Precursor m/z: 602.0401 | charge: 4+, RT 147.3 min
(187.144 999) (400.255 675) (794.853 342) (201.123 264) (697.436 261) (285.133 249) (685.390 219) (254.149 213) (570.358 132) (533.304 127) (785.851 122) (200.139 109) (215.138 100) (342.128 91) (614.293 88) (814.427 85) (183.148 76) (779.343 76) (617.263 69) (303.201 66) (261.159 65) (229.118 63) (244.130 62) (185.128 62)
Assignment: FHTDIKPDEC(mmts)IVFEDGIPGVK
Assignment confidence: probable, 90%
PTMs: methylthio (MMTS) blocking on C10 | Chemical formula: C108H165N25O33S2 | Error: -5.4 ppm | Explained intensity: 39% | Protein's organism: Saccharomyces cerevisiae
Peak assignments:
* 254.149 = internal PGV
* 285.133 = b2+
* 303.201 = y3+
* 342.128 = internal PDE
* 400.255 = y4+
* 570.358 = y6+
* 614.293 = b5+
* 685.390 = y7+
* 814.427 = y8+

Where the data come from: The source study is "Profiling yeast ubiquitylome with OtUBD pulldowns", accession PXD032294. This one is from Saccharomyces cerevisiae. Digested with trypsin. MS/MS acquired on Q Exactive.